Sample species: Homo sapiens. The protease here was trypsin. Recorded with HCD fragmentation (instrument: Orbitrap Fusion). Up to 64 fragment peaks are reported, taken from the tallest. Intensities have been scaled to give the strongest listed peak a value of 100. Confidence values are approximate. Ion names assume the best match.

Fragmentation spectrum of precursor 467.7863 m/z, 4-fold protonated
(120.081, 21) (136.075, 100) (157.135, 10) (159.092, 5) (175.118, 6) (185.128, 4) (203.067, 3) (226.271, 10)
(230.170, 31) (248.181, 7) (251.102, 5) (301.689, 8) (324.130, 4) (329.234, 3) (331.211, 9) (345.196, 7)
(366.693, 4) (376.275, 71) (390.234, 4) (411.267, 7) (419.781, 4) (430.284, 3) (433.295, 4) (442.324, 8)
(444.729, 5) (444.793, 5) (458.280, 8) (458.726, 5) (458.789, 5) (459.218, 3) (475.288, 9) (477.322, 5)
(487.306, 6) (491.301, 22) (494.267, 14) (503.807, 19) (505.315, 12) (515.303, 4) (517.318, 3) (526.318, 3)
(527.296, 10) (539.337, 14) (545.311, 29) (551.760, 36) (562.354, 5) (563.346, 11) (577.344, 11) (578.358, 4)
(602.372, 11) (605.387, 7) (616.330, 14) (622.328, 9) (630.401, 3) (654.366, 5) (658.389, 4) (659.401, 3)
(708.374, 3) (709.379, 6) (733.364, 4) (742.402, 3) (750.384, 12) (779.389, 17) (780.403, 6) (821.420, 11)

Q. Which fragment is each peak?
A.
376.275,y1 +K(tmt)
505.315,y2 +E
602.372,y3 +P
301.689,y3(2+)
411.267,b3(2+) +(tmt)-K(tmt)YA
503.807,b5(2+) +QG
577.344,b6(2+) +F
487.306,y2-18
515.303,y7-18(2+)
120.081,imm. F
136.075,imm. Y
230.170,cleaved tag

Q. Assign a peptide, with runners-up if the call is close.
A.
#1 (tmt)-K(tmt)YAQGFLPEK(tmt) (high)

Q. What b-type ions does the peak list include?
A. b3, b5 and b6.

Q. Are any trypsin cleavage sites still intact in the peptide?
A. The chain stayed uncut after K1, which makes 1.

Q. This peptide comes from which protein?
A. Polyhomeotic-like protein 2 (PHC2, Q8IXK0), residues 600 to 609.

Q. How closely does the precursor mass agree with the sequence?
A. The calculated m/z comes out at 467.7867, for an error of -0.8 ppm.